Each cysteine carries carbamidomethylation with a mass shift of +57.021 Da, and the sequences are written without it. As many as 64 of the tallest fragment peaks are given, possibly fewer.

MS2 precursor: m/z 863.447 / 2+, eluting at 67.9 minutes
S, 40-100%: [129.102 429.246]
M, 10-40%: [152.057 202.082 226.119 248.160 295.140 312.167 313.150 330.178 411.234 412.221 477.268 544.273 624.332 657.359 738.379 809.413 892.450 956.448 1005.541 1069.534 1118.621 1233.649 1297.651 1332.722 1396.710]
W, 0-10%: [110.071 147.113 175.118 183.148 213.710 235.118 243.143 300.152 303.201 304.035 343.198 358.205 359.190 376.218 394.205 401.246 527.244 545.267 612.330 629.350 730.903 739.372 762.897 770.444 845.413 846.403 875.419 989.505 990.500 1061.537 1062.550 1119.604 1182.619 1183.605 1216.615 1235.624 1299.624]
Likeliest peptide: SNKVDIIM(ox)ANFTQTK [99%]
Modified residues: oxidation on M8 | Theoretical neutral mass: 1724.8767 Da | Explained intensity: 75% | Cleavages seen: 13 of 14 | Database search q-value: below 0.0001 | Order not shown by the fragments: S1-N2
Peaks accounted for: 129.102 = y1-H2O | 147.113 = y1 | 202.082 = b2 | 243.143 = internal NK | 248.160 = y2 | 312.167 = b3-H2O | 313.150 = b3-NH3 | 330.178 = b3 | 343.198 = internal KVD | 358.205 = y3-H2O | 359.190 = y3-NH3 | 376.218 = y3 | 411.234 = b4-H2O | 412.221 = b4-NH3 | 429.246 = b4 | 477.268 = y4 | 527.244 = b5-NH3 | 544.273 = b5 | 624.332 = y5 | 657.359 = b6 | 738.379 = y6 | 762.897 = y13++ | 770.444 = b7 | 809.413 = y7 | 892.450 = y8-CH4SO | 956.448 = y8 | 1005.541 = y9-CH4SO | 1069.534 = y9 | 1118.621 = y10-CH4SO | 1182.619 = y10 | 1233.649 = y11-CH4SO | 1297.651 = y11 | 1332.722 = y12-CH4SO | 1396.710 = y12

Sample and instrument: Taxonomy: Helicobacter cinaedi CCUG 18818 = ATCC BAA-847. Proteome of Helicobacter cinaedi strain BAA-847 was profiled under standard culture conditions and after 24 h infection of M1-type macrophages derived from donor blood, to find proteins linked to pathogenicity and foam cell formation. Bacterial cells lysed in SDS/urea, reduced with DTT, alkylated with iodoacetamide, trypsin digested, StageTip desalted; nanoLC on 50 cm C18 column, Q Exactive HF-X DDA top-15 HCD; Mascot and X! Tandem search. The peptides come from proteins digested with trypsin.